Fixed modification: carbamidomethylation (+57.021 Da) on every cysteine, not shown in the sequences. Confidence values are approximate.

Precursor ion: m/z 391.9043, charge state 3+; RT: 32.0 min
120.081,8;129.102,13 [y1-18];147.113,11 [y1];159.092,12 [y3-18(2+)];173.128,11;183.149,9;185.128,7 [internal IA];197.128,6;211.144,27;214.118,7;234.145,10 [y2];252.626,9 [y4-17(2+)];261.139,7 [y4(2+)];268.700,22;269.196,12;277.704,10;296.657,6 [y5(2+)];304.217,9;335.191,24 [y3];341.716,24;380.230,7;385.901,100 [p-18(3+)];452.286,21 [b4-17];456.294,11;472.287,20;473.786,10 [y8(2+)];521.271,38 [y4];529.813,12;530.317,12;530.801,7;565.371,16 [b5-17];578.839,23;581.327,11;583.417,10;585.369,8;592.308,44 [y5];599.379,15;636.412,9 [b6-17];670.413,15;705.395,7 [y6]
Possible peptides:
1. QVKIIAWTSK, 99%
Elemental formula: C55H92N14O14
Calculated mass: 1172.6917 Da
Matched intensity: 54%
Bonds covered: 7 of 9
Order not fixed by the main ion series: Q1-V2, K3-I4

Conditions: Sample details: run type: standard. Precursor fragmentation: HCD. Sample: chemically synthesised peptides.